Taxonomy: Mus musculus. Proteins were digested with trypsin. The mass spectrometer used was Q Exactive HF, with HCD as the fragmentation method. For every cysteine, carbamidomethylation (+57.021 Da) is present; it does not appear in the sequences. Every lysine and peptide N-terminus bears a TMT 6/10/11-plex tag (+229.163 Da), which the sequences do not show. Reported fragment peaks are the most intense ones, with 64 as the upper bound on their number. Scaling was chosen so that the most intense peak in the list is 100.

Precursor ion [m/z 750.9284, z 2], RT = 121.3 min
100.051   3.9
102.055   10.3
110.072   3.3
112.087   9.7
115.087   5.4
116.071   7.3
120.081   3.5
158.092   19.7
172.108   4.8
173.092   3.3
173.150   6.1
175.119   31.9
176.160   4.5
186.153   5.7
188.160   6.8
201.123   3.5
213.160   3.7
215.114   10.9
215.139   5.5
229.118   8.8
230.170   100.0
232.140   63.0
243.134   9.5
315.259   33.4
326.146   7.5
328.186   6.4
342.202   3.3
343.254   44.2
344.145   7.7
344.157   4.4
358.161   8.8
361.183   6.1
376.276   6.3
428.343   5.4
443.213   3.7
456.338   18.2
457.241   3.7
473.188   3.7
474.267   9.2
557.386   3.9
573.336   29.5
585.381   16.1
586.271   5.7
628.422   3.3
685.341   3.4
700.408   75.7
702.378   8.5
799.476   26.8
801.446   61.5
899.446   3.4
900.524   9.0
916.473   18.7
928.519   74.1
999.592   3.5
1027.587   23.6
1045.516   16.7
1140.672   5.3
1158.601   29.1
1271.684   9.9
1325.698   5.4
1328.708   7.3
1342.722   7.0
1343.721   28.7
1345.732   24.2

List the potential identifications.
LLEDVEVLEGR
ID confidence: secure, 99%

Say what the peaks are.
imm E at 102.055 | imm R-NH3 at 112.087 | y1-NH3 at 158.092 | y1 at 175.119 | VE-CO internal at 201.123 | VL internal at 213.160 | y2-NH3 at 215.114 | LE-CO internal at 215.139 | VE internal at 229.118 | intact tag at 230.170 | y2 at 232.140 | LE internal at 243.134 | a1 at 315.259 | VEV internal at 328.186 | EVL internal at 342.202 | b1 at 343.254 | EDV internal at 344.145 | y3-NH3 at 344.157 | LED internal at 358.161 | y3 at 361.183 | a2 at 428.343 | DVEV internal at 443.213 | b2 at 456.338 | y4-NH3 at 457.241 | EDVE internal at 473.188 | y4 at 474.267 | a3 at 557.386 | y5 at 573.336 | b3 at 585.381 | b4 at 700.408 | y6 at 702.378 | b5 at 799.476 | y7 at 801.446 | y8-NH3 at 899.446 | a6 at 900.524 | y8 at 916.473 | b6 at 928.519 | a7 at 999.592 | b7 at 1027.587 | y9 at 1045.516 | b8 at 1140.672 | y10 at 1158.601

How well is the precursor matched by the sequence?
m/z calculated: 750.9272. Resulting error: +1.6 ppm.